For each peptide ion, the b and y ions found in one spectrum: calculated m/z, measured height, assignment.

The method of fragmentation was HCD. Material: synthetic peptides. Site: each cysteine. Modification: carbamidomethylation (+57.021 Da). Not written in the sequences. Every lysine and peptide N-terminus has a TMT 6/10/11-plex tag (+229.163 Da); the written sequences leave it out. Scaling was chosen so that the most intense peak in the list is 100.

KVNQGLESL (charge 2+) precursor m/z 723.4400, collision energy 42
132.102	11	y1
219.134	13	y2
464.803	37	b4++
493.313	100	b5++
549.855	26	b6++
587.428	14	b1
614.377	18	b7++
657.893	3	b8++
686.497	3	b2
800.539	6	b3
928.598	3	b4
985.620	6	b5
1098.703	1	b6

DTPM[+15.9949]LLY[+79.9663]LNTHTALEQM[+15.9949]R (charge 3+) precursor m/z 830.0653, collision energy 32
175.119	11	y1
322.154	3	y2
345.197	15	b1
446.245	17	b2
450.213	9	y3
501.245	13	y8++
551.769	11	y9++
579.255	7	y4
608.791	5	y10++
665.333	5	y11++
690.333	18	b4
692.340	10	y5
763.377	19	y6
803.417	100	b5
812.886	4	b11++
863.410	5	b12++
864.424	26	y7
898.928	3	b13++
916.501	13	b6
955.470	5	b14++
1001.483	9	y8
1019.992	5	b15++
1102.531	5	y9
1159.531	5	b7
1216.574	6	y10
1386.658	3	b9

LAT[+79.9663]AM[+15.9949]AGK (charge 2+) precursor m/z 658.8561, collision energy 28
343.254	40	b1
376.276	15	y1
414.291	46	b2
433.297	21	y2
504.334	37	y3
595.305	17	b3
651.370	41	y4
666.343	11	b4
722.407	100	y5
813.378	11	b5
884.415	8	b6
903.421	5	y6
974.458	5	y7

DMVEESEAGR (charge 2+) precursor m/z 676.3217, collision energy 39
175.119	80	y1
232.140	13	y2
303.178	99	y3
345.197	100	b1
432.220	8	y4
476.238	37	b2
519.252	42	y5
575.306	34	b3
648.295	22	y6
704.349	24	b4
777.337	13	y7
833.391	13	b5
876.406	9	y8
920.423	5	b6
1007.446	7	y9
1049.466	3	b7

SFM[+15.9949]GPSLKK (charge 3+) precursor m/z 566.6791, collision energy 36
317.202	62	b1
367.270	16	y2++
376.276	55	y1
423.812	30	y3++
464.271	34	b2
467.328	2	y4++
515.855	50	y5++
544.366	100	y6++
611.306	11	b3
617.883	10	y7++
661.881	14	b8++
668.328	9	b4
691.418	15	y8++
733.534	16	y2
846.618	4	y3
933.650	11	y4
1030.703	8	y5
1087.724	13	y6

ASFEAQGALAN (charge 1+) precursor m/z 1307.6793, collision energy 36
301.207	24	b1
388.239	35	b2
535.308	28	b3
664.350	100	b4
735.387	51	b5
863.446	43	b6
920.468	76	b7
991.505	51	b8
1104.589	15	b9
1175.626	5	b10

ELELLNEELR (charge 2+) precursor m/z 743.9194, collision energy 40
175.119	100	y1
288.203	48	y2
359.213	62	b1
417.246	31	y3
472.297	25	b2
546.288	7	y4
601.339	83	b3
660.331	11	y5
714.424	83	b4
773.415	16	y6
827.508	41	b5
886.499	27	y7
941.551	22	b6
1015.542	11	y8
1070.593	13	b7
1128.626	25	y9
1199.636	11	b8
1312.720	9	b9

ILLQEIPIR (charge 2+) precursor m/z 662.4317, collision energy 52
175.119	99	y1
288.203	6	y2
343.254	100	b1
385.256	40	y3
456.338	91	b2
498.340	25	y4
569.422	47	b3
627.382	2	y5
697.481	27	b4
755.441	3	y6
826.524	12	b5
868.525	3	y7
981.609	3	y8

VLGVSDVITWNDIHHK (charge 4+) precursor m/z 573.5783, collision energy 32
257.171	2	y2++
325.700	6	y3++
329.239	5	b1
376.276	25	y1
382.242	6	y4++
427.230	3	y8+++
439.756	5	y5++
442.323	5	b2
464.924	2	y9+++
496.777	19	y6++
499.344	26	b3
513.335	22	y2
589.817	42	y7++
598.413	23	b4
640.341	100	y8++
650.394	15	y3
685.445	5	b5
696.883	58	y9++
746.417	7	y10++
763.478	3	y4
800.472	72	b6
803.931	4	y11++
847.447	4	y12++
878.505	2	y5
899.540	31	b7
992.547	4	y6
1012.624	4	b8

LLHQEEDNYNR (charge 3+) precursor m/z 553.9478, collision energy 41
175.119	20	y1
289.162	6	y2
297.202	10	b3++
343.254	82	b1
361.232	12	b4++
425.753	4	b5++
452.225	8	y3
456.338	100	b2
490.274	2	b6++
547.788	2	b7++
566.268	30	y4
593.397	25	b3
681.295	11	y5
810.338	10	y6
939.380	9	y7
1067.439	3	y8

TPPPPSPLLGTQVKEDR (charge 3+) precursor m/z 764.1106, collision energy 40
175.119	49	y1
290.146	18	y2
331.218	100	b1
388.727	1	y4++
419.188	4	y3
428.271	14	b2
438.261	2	y5++
502.290	2	y6++
525.323	4	b3
552.814	3	y7++
581.325	9	y8++
622.376	3	b4
637.867	13	y9++
694.409	5	y10++
742.935	39	y11++
776.446	7	y4
786.451	16	y12++
806.461	22	b6
834.978	40	y13++
875.515	15	y5
883.504	59	y14++
903.514	3	b7
932.031	16	y15++
980.557	9	y16++
1003.573	5	y6
1016.598	2	b8
1104.621	7	y7
1161.642	36	y8
1274.727	17	y9
1387.811	5	y10
1484.863	18	y11
1571.895	8	y12
1668.948	13	y13
1766.001	10	y14
1863.054	2	y15

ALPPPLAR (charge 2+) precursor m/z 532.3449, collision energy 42
175.119	43	y1
246.156	5	y2
277.176	2	y5++
301.207	72	b1
325.703	2	y6++
414.291	100	b2
456.293	8	y4
511.344	9	b3
553.346	14	y5
608.397	1	b4
650.398	52	y6
763.482	11	y7
818.534	2	b6

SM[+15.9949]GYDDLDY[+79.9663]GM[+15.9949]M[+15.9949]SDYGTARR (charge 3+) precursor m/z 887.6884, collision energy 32
175.119	14	y1
201.632	2	y3++
252.156	1	y4++
280.667	8	y5++
317.202	4	b1
331.220	2	y2
362.198	100	y6++
402.257	2	y3
419.712	8	y7++
463.228	8	y8++
464.238	3	b2
521.259	1	b3
536.746	4	y9++
560.326	3	y5
610.263	1	y10++
638.774	2	y11++
684.322	2	b4
723.390	8	y6
760.289	11	y12++
799.349	7	b5
838.417	2	y7
874.344	6	y14++
914.376	14	b6
931.858	3	y15++
1027.460	3	b7
1099.414	2	y18++
1142.487	11	b8
1385.517	3	b9